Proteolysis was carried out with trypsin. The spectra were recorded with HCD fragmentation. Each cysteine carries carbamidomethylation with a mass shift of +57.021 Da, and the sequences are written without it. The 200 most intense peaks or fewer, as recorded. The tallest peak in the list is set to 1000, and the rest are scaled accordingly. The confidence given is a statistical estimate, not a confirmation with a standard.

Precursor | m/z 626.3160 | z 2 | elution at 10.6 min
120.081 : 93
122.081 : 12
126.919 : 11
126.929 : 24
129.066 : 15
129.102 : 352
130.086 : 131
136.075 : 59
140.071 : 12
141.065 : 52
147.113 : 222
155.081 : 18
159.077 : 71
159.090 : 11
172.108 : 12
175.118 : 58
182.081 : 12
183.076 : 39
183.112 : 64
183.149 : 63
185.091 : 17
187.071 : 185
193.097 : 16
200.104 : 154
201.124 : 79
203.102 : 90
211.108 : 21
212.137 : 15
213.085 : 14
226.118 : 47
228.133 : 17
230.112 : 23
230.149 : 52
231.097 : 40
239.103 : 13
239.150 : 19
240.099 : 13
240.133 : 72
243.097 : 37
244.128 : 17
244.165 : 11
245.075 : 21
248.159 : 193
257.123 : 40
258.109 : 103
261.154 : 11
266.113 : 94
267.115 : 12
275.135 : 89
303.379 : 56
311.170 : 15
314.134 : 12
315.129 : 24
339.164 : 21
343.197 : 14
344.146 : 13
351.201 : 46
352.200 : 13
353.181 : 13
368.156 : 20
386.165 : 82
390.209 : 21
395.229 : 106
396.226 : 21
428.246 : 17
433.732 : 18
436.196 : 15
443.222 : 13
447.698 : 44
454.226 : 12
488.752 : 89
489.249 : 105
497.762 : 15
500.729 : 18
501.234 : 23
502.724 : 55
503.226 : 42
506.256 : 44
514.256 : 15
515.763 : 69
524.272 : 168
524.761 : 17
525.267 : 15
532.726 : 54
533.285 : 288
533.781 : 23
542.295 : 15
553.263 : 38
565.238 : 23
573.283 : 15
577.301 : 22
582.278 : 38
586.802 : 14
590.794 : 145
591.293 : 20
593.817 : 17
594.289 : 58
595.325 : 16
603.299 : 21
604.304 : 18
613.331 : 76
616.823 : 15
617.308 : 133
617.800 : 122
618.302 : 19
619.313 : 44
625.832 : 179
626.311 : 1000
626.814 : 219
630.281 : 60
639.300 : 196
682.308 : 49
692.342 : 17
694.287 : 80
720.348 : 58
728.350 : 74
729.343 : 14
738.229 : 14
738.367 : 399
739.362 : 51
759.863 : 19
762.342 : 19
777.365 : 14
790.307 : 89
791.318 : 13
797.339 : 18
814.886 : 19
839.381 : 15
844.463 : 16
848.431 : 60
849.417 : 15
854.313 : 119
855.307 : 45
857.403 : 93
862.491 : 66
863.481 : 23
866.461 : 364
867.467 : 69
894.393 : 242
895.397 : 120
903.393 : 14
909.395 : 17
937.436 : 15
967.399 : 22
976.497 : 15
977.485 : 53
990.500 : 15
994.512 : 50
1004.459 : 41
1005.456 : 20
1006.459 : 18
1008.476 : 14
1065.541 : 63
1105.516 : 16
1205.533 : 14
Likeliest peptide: ADAQKVDEFTK
Probability correct: 0.99
Chemical formula: C54H86N14O20
Mass error: +2.5 ppm
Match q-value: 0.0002
Observed mass: 1250.617 Da
Order not shown by the fragments: none
Peak identities:
- 120.08: imm. F
- 129.10: y1-H2O
- 130.09: y1-NH3
- 147.11: y1
- 159.08: a2
- 172.11: internal AQ-CO
- 187.07: b2
- 200.10: internal AQ
- 230.11: a3
- 230.15: y2-H2O
- 240.10: b3-H2O
- 245.08: internal DE
- 248.16: y2
- 258.11: b3
- 315.13: internal DAQ
- 343.20: internal KVD
- 344.15: internal VDE
- 368.16: b4-H2O
- 386.17: b4
- 395.23: y3
- 433.73: y7 2+
- 443.22: internal DAQK
- 488.75: y8-H2O 2+
- 489.25: y8-NH3 2+
- 497.76: y8 2+
- 506.26: y4-H2O
- 514.26: b5
- 524.27: y4
- 524.76: y9-NH3 2+
- 525.27: y9-NH3 2+ isotope
- 533.29: y9 2+
- 553.26: b10 2+
- 582.28: y10-NH3 2+
- 590.79: y10 2+
- 591.29: y10 2+ isotope
- 595.33: b6-H2O
- 613.33: b6
- 617.31: precursor-H2O 2+
- 617.80: precursor-NH3 2+
- 618.30: precursor-NH3 2+ isotope
- 626.31: precursor 2+
- 626.81: precursor 2+ isotope
- 639.30: y5
- 720.35: y6-H2O
- 728.35: b7
- 738.37: y6
- 839.38: b8-H2O
- 857.40: b8
- 866.46: y7
- 867.47: y7 isotope
- 976.50: y8-H2O
- 977.49: y8-NH3
- 994.51: y8
- 1004.46: b9
- 1005.46: b9 isotope
- 1006.46: b9 2nd isotope
- 1065.54: y9
- 1105.52: b10